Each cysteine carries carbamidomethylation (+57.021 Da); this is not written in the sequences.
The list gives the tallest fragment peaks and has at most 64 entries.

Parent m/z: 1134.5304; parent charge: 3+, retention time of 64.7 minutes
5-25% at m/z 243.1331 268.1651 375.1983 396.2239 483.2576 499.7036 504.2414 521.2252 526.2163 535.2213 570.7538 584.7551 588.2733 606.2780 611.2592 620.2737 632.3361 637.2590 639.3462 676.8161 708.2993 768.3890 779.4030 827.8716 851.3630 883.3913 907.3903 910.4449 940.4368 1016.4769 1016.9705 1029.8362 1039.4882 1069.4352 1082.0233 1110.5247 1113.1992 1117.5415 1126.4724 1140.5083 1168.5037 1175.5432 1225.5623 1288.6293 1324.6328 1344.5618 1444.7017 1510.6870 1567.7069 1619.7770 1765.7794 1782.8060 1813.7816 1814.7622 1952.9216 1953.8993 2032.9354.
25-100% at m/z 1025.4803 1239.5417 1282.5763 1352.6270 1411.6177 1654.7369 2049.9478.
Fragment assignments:
ion	m/z
LPG internal	268.1651
y3	375.1983
PGLQ internal	396.2239
PGLQS internal	483.2576
b10^2	499.7036
y4	504.2414
b11-H2O^2	526.2163
b11^2	535.2213
b12^2	584.7551
b13^2	620.2737
y5	632.3361
b14^2	676.8161
y6	779.4030
y15^2	827.8716
b9	851.3630
y16-NH3^2	883.3913
y7	910.4449
y19-H2O^2	1016.4769
y19-NH3^2	1016.9705
y19^2	1025.4803
y8	1039.4882
b11	1069.4352
y20^2	1082.0233
y9	1110.5247
parent-CH4SO^3	1113.1992
y21^2	1117.5415
a12	1140.5083
b12	1168.5037
b13-CH4SO	1175.5432
y10	1225.5623
b13	1239.5417
y11	1282.5763
b14-CH4SO	1288.6293
a14	1324.6328
b14	1352.6270
y12	1411.6177
y13	1510.6870
y14	1567.7069
b17	1619.7770
y15	1654.7369
y16-NH3	1765.7794
y16	1782.8060
y19-NH3	2032.9354
y19	2049.9478
Proposed sequence: GRGGSTGYDM[Oxidation]AVALPGLQSGVEGDAEMFKENNK
Conf.: 99%
Modified residues: oxidation on M10 | Molecular formula: C142H225N41O52S2 | Monoisotopic mass: 3400.5664 Da | Mass error: +0.9 ppm | Explained intensity: 84% | Protein match: Manganese stabilising protein (PsbO, D8LG03) | Protein positions: 237-269 | Precursor neutral mass: 3400.569 Da | Residues whose order the peaks leave open: G1-D9, P15-L17, N31-K33

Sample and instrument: Sampled organism(s): Ectocarpus siliculosus. Sample details: strain: Ec32; material: histones from isolated nuclei; extract: acid-extracted histones, SDS-PAGE gel band, protease digest. Protein digestion was performed with trypsin. Instrument used: Q Exactive HF-X. Fragmentation used: HCD.